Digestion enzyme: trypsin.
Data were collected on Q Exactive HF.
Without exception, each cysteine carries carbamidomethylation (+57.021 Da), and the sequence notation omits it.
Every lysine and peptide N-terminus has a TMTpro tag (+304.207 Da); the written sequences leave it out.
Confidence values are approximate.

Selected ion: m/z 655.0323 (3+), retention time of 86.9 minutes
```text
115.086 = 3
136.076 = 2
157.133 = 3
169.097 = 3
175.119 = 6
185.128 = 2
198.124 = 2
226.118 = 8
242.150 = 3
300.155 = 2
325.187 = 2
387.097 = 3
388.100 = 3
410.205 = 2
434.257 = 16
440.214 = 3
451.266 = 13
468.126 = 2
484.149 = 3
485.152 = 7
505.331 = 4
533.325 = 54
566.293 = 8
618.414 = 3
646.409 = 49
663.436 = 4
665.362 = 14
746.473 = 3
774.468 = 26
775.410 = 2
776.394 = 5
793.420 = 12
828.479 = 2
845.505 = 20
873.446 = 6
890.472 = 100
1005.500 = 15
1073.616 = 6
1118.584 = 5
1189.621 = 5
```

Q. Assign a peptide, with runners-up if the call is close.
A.
  EVLQALDPQVDYLR [99%]

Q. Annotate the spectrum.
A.
y7	890.472
b2	533.325
b3	646.409
b4	774.468
b5	845.505
b1	434.257
y8	1005.500
y5	665.362
y3	451.266
y6	793.420
y4	566.293
int PQ	226.118
y1	175.119
b7	1073.616
y7-NH3	873.446
y9	1118.584
y6-NH3	776.394
y10	1189.621
a2	505.331
int AL-CO	157.133
int LQ	242.150
int DPQV	440.214
a3	618.414
a4	746.473
int AL	185.128
b5-NH3	828.479
int PQV	325.187
int PQ-CO	198.124
imm. Y	136.076
int ALD	300.155
y6-H2O	775.410